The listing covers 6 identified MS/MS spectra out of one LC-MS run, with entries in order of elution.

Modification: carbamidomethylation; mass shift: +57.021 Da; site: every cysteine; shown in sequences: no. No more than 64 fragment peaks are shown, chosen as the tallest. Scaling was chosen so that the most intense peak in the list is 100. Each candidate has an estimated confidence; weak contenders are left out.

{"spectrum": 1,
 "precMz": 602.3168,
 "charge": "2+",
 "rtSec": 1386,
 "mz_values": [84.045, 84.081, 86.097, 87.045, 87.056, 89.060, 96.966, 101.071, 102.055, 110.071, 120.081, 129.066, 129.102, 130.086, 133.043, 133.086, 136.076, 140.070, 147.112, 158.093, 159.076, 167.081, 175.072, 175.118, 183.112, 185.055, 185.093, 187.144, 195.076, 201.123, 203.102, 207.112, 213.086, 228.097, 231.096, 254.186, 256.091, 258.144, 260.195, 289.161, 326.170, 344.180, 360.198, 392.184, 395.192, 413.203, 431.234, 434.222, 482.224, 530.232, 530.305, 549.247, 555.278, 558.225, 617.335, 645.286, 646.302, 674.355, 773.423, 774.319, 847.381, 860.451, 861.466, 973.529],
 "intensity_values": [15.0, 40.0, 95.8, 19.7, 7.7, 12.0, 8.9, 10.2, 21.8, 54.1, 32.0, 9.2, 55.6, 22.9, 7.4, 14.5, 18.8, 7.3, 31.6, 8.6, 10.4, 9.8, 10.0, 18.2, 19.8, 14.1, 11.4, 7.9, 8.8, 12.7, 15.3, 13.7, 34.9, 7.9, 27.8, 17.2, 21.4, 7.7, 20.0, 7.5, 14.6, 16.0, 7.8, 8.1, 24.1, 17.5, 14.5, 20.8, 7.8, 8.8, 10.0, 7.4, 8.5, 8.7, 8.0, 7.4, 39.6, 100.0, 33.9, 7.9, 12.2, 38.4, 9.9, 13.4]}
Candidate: ETLSVGSVAAGGR
Est. probability: 0.90
Monoisotopic mass: 1202.6255 Da
Bond coverage: 10 of 12
Taxon: Mus musculus
Peak annotations: y1 = 175.118; y3 = 289.161; y4 = 360.198; y5 = 431.234; y6 = 530.305; y7 = 617.335; y8 = 674.355; y9 = 773.423; y10 = 860.451; y11 = 973.529; b2 = 231.096; b3 = 344.180; y1-NH3 = 158.093; b2-H2O = 213.086; b3-H2O = 326.170; b4-H2O = 413.203; a1 = 102.055; a2 = 203.102; internal AG-CO = 101.071; internal AG = 129.066; internal LS-H2O = 183.112; internal LS = 201.123; internal SVA = 258.144; imm E-H2O = 84.045; imm L/I = 86.097

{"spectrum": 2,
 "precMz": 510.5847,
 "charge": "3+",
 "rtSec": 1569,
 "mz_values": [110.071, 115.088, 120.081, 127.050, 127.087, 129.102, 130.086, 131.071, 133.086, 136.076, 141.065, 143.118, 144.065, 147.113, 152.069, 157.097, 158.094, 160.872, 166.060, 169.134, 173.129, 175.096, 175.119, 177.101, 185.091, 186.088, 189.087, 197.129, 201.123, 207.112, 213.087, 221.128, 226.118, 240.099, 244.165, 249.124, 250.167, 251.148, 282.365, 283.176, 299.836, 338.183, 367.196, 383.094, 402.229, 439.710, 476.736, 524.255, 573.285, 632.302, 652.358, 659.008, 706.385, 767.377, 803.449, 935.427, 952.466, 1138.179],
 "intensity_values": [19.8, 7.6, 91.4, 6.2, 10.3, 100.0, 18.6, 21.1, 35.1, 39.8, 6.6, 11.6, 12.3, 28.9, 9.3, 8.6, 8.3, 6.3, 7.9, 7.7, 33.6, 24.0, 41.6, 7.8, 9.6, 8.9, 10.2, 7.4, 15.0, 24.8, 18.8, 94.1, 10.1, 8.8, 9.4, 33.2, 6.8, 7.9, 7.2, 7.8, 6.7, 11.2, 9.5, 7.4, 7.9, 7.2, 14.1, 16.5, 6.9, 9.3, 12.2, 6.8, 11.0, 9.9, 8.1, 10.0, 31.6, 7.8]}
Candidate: TFETVGQDKWYR
Est. probability: 0.99
Monoisotopic mass: 1528.7310 Da
Bond coverage: 6 of 11
Taxon: Mus musculus
Peak annotations: y1 = 175.119; y2 = 338.183; y4 = 652.358; y5 = 767.377; y7 = 952.466; y7^2+ = 476.736; b2 = 249.124; y1-NH3 = 158.094; y6-NH3^2+ = 439.710; a2 = 221.128; internal VG-CO = 129.102; internal VG = 157.097; internal TV-CO = 173.129; internal GQ = 186.088; internal TV = 201.123; imm F = 120.081; imm Y = 136.076

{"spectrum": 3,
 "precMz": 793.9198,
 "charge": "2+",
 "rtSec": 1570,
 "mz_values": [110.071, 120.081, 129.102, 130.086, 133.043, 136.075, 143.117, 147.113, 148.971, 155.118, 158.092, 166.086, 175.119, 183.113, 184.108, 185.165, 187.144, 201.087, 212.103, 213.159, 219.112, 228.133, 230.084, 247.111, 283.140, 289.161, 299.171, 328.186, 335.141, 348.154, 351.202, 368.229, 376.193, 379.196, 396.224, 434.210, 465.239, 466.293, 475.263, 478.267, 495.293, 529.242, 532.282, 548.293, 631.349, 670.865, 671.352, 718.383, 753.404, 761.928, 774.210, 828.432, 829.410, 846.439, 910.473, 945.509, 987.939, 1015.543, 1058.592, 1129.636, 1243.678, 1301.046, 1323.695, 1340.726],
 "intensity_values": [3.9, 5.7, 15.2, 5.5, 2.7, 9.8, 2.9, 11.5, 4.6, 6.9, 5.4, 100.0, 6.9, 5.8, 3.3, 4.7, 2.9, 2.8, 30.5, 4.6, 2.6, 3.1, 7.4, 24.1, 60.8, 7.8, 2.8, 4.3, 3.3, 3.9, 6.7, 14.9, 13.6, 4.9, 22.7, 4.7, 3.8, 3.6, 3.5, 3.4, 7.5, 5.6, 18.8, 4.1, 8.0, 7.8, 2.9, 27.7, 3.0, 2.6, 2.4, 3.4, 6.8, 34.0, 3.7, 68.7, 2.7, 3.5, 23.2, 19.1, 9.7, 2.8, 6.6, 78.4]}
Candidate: VM(+15.99)PNAIVQSVGVSGGR
Est. probability: 0.99
Monoisotopic mass: 1585.8246 Da
Bond coverage: 13 of 15
Peak annotations: y1 = 175.119; y3 = 289.161; y4 = 376.193; y5 = 475.263; y6 = 532.282; y7 = 631.349; y8 = 718.383; y9 = 846.439; y10 = 945.509; y11 = 1058.592; y12 = 1129.636; y13 = 1243.678; y14 = 1340.726; y14^2+ = 670.865; b2 = 247.111; b5 = 529.242; y1-NH3 = 158.092; y9-H2O = 828.432; y9-NH3 = 829.410; y14-NH3 = 1323.695; b2-CH4SO = 183.113; internal PN-CO = 184.108; internal IV-CO = 185.165; internal PN = 212.103; internal IV = 213.159; internal VQ = 228.133; internal PNA = 283.140; internal NAI = 299.171; internal PNAI = 396.224; internal PNAIV = 495.293

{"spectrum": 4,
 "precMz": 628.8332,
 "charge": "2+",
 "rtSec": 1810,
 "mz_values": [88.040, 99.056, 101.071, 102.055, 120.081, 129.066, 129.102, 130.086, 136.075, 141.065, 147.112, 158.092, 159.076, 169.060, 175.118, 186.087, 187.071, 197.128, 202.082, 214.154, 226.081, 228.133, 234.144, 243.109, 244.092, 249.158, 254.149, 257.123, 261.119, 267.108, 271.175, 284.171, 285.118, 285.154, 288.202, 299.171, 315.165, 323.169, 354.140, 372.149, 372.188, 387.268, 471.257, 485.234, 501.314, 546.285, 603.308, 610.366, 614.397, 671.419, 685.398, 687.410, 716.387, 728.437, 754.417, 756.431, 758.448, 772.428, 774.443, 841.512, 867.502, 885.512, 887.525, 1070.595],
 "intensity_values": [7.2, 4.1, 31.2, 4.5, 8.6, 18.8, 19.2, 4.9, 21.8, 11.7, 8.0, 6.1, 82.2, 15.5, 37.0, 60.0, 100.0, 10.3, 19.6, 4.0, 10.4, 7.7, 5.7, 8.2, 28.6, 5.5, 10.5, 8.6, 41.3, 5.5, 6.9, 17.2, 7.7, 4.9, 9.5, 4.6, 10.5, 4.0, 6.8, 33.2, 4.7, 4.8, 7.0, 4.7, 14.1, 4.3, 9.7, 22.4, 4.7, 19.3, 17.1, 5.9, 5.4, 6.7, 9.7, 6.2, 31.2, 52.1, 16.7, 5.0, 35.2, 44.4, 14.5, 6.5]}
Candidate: NQELADAVLAGR
Est. probability: 0.90
Monoisotopic mass: 1255.6521 Da
Bond coverage: 4 of 11
Taxon: Mus musculus
Peak annotations: y1 = 175.118; y8 = 772.428; y9 = 885.512; b2 = 243.109; b3 = 372.149; b4 = 485.234; y1-NH3 = 158.092; y8-H2O = 754.417; y9-H2O = 867.502; b2-NH3 = 226.081; b3-H2O = 354.140; imm D = 88.040; imm Q = 101.071; imm E = 102.055
Further peaks fit a co-eluting peptide: SNILLLGPTGSGK (2+, m/z 628.86): y1 = 147.112; b2 = 202.082; b3 = 315.165; y6 = 546.285; y7 = 603.308; y8 = 716.387

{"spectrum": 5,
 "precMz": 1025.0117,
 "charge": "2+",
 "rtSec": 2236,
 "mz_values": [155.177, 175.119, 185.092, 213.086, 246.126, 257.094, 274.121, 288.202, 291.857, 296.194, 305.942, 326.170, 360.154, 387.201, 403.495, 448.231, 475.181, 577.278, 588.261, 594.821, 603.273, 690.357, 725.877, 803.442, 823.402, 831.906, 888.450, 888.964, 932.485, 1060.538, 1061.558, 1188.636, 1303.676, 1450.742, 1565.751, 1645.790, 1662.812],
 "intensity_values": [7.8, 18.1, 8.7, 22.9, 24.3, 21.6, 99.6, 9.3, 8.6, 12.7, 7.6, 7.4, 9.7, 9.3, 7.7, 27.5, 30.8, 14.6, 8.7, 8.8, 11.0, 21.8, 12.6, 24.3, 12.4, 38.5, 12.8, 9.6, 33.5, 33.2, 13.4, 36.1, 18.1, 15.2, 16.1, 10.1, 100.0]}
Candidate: LCLPDFDKQELLECIR
Est. probability: 0.99
Monoisotopic mass: 2048.0071 Da
Bond coverage: 14 of 15
Peak annotations: y1 = 175.119; y2 = 288.202; y3 = 448.231; y4 = 577.278; y5 = 690.357; y6 = 803.442; y7 = 932.485; y8 = 1060.538; y9 = 1188.636; y9^2+ = 594.821; y10 = 1303.676; y11 = 1450.742; y11^2+ = 725.877; y12 = 1565.751; y13 = 1662.812; y13^2+ = 831.906; y14^2+ = 888.450; b2 = 274.121; b3 = 387.201; y13-NH3 = 1645.790; y13-NH3^2+ = 823.402; a2 = 246.126; internal PD-CO = 185.092; internal PD = 213.086; internal LPD = 326.170; internal PDF = 360.154; internal PDFD = 475.181; internal PDFDK = 603.273

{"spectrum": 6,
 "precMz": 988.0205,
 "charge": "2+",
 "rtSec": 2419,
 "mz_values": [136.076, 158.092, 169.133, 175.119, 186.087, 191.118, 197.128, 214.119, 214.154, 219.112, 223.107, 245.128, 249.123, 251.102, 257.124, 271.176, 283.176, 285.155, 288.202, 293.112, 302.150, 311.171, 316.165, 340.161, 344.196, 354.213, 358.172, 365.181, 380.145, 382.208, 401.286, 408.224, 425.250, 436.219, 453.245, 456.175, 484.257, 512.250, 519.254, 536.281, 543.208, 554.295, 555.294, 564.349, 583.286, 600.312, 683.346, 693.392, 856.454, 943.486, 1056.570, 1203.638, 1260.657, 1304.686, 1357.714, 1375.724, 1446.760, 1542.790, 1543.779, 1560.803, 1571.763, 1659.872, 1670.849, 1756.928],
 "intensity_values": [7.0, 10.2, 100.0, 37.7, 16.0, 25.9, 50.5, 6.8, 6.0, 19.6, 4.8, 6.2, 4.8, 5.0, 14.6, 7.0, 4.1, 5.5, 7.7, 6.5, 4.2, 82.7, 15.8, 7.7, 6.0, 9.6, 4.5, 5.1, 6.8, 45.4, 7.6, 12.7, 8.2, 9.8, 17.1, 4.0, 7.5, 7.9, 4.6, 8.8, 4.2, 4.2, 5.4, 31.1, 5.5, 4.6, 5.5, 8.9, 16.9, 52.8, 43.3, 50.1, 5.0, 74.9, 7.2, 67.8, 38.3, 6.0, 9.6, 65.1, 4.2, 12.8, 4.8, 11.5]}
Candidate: AFPVNAATFLSYEYLLR
Est. probability: 0.99
Monoisotopic mass: 1974.0251 Da
Bond coverage: 15 of 16
Taxon: Mus musculus
Peak annotations: y1 = 175.119; y2 = 288.202; y3 = 401.286; y4 = 564.349; y5 = 693.392; y6 = 856.454; y7 = 943.486; y8 = 1056.570; y9 = 1203.638; y10 = 1304.686; y11 = 1375.724; y12 = 1446.760; y13 = 1560.803; y14 = 1659.872; y15 = 1756.928; b2 = 219.112; b3 = 316.165; b6 = 600.312; y1-NH3 = 158.092; y2-NH3 = 271.176; y11-H2O = 1357.714; y13-H2O = 1542.790; y13-NH3 = 1543.779; b5-NH3 = 512.250; b6-NH3 = 583.286; a2 = 191.118; internal PV-CO = 169.133; internal NA = 186.087; internal PV = 197.128; internal VN = 214.119; internal SY-CO = 223.107; internal FP = 245.128; internal TF = 249.123; internal SY = 251.102; internal NAA = 257.124; internal VNA = 285.155; internal YE = 293.112; internal PVN = 311.171; internal FPV = 344.196; internal NAAT = 358.172; internal SYE = 380.145; internal PVNA = 382.208; internal PVNAA = 453.245; internal YEY = 456.175; internal SYEY = 543.208; internal PVNAAT = 554.295; imm Y = 136.076

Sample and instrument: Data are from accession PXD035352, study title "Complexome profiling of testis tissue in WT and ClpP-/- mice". The sample is from Mus musculus. The study asks how loss of the mitochondrial matrix peptidase CLPP (model of Perrault syndrome) affects assembly and stability of mitochondrial protein complexes. Mitochondria from testis of one wild-type and one ClpP-/- mouse (8 weeks) were separated by blue native gel electrophoresis, and each lane was cut into fractions analysed by LC-MS/MS (complexome profiling). Testis mitochondria solubilised with digitonin, blue native PAGE (3-18% gradient), lanes cut into equal slices, in-gel trypsin digestion; nano-LC C18 reversed-phase on Q Exactive Plus, data-dependent acquisition, positive mode. Sample details: run type: fraction series; material: testis mitochondria; genotype: ClpP knockout; extract: digitonin-solubilised mitochondrial complexes, blue native gel slice. The digesting enzyme was trypsin. The peptide ions were fragmented by HCD.